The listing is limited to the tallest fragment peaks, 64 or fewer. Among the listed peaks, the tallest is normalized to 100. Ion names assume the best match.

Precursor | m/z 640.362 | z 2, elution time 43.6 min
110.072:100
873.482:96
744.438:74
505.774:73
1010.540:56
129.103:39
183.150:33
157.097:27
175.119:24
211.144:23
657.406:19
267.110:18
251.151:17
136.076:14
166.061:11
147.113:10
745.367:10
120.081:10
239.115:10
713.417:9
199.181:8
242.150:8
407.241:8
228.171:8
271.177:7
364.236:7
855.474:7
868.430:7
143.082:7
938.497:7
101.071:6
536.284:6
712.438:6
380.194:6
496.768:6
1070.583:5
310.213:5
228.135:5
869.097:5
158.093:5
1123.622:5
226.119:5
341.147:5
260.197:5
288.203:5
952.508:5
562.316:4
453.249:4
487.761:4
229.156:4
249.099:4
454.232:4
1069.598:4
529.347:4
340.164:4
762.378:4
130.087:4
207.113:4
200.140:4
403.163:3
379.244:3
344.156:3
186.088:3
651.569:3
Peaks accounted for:
m/z 175.12: y1
m/z 288.20: y2
m/z 529.35: y4
m/z 657.41: y6
m/z 744.44: y7
m/z 873.48: y8
m/z 1010.54: y9
m/z 505.77: y9(2+)
m/z 1123.62: y10
m/z 562.32: y10(2+)
m/z 157.10: b1
m/z 407.24: b3
m/z 536.28: b4
m/z 158.09: y1-NH3
m/z 271.18: y2-NH3
m/z 855.47: y8-H2O
m/z 487.76: b9-H2O(2+)
m/z 129.10: a1
m/z 379.24: a3
m/z 239.12: int. HE-CO
m/z 242.15: int. QI
m/z 249.10: int. HE-H2O
m/z 251.15: int. IH
m/z 267.11: int. HE
m/z 344.16: int. SGAQ
m/z 380.19: int. IHE
m/z 101.07: immonium Q
m/z 110.07: immonium H
Proposed peptide: [+43.0058]-IIHESGAQILR
Est. probability: 99%
Also possible: n/a
Molecular formula: C55H94N18O17
Explained intensity: 71%
Backbone bonds with an ion: 8 of 10
Protein's organism: Homo sapiens
Neutral mass: 1278.709 Da
Order not shown by the fragments: G6-A7, Q8-I9

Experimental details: Taxon: Homo sapiens. The proteins had been digested by trypsin. Fragmentation mode: HCD.